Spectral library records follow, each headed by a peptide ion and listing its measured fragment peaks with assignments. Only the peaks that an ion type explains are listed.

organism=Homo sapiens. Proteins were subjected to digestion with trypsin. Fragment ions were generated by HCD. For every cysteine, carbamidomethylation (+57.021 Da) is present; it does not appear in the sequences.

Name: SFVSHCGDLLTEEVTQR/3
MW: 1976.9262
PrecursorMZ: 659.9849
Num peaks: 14
175.119 44 y1
207.112 36 a2
235.108 17 b2
286.153 18 y2-NH3
303.178 6 y2
404.224 30 y3
503.297 51 y4
632.333 71 y5
653.978 8 precursor-H2O+++
761.378 58 y6
862.425 100 y7
890.343 41 b8
1003.429 63 b9
1116.522 25 b10
Confidence: 99%

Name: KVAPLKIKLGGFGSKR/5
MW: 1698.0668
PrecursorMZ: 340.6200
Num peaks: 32
120.083 80 immonium F
141.104 9 b3-H2O++
143.120 35 int VA-CO
169.100 18 int AP
171.115 25 int VA
175.121 79 y1
211.147 50 b2-NH3
242.190 32 int LK
282.185 81 b3-NH3
286.190 6 y2-NH3
297.676 18 y5++
299.211 25 b3
303.215 8 y2
326.186 17 y6++
354.698 58 y7++
370.286 7 int KIK
379.239 24 b4-NH3
390.250 28 y3
411.242 24 y8++
447.274 100 y4
452.331 7 int PLKI
467.633 9 y13+++
475.291 31 y9++
492.330 6 b5-NH3
531.829 7 y10++
594.342 23 y5
595.880 8 y11++
651.365 10 y6
708.389 68 y7
804.454 6 y8-NH3
821.470 53 y8
949.569 8 y9
Confidence: 90%

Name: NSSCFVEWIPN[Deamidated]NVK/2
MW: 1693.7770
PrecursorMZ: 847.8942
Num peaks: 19
120.081 5 immonium F
129.102 5 y1-H2O
133.043 4 immonium C(cam)
147.113 4 y1
174.087 4 a2
202.082 12 b2
246.181 4 y2
271.103 3 b3-H2O
327.131 6 int PN[Deamidated]N
360.224 12 y3
395.138 4 int SCF
426.197 7 int PN[Deamidated]NV
431.134 4 b4-H2O
475.252 9 y4
572.304 100 y5
685.387 11 y6
871.473 8 y7
1099.579 7 y9
1246.651 6 y10
Confidence: 95%